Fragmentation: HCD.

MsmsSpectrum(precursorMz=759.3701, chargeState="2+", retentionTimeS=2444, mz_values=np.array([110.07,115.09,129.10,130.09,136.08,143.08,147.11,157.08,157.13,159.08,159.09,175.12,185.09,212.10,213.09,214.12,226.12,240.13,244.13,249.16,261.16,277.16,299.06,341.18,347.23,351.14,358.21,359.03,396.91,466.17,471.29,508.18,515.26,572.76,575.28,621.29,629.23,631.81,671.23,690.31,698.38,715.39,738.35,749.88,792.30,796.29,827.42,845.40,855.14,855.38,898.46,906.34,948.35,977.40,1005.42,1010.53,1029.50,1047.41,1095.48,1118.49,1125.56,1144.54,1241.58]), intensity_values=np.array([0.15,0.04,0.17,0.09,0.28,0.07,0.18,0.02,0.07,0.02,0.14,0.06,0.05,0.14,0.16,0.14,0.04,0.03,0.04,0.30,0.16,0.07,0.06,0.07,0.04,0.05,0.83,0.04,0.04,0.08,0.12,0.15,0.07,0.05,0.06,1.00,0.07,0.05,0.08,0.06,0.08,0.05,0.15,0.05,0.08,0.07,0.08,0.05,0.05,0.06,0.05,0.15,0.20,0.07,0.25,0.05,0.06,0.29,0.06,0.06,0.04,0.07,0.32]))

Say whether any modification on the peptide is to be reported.
No, there is none to report.

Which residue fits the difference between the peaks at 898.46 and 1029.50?
The gap equals 131.04 and corresponds to methionine (M), which has a residue mass of 131.04.

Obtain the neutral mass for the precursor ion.
A neutral mass of 1516.726 Da follows from (m/z − 1.00728) × 2.

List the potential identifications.
YLPDMAEHDVTVK, 0.99

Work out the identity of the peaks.
621.29 is y11^2+, 1241.58 is y11, 249.16 is a2, 136.08 is immonium Y, 147.11 is y1, 129.10 is y1-18, 110.07 is immonium H, 130.09 is y1-17, 698.38 is y6, 827.42 is y7, 341.18 is y6-17^2+, 515.26 is y9^2+, 277.16 is b2, 1144.54 is y10, 1029.50 is y9, 898.46 is y8, 572.76 is y10^2+, 347.23 is y3

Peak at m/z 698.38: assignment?
It is y6 at m/z 698.38: the last 6 residues (HDVTVK), charge 1+.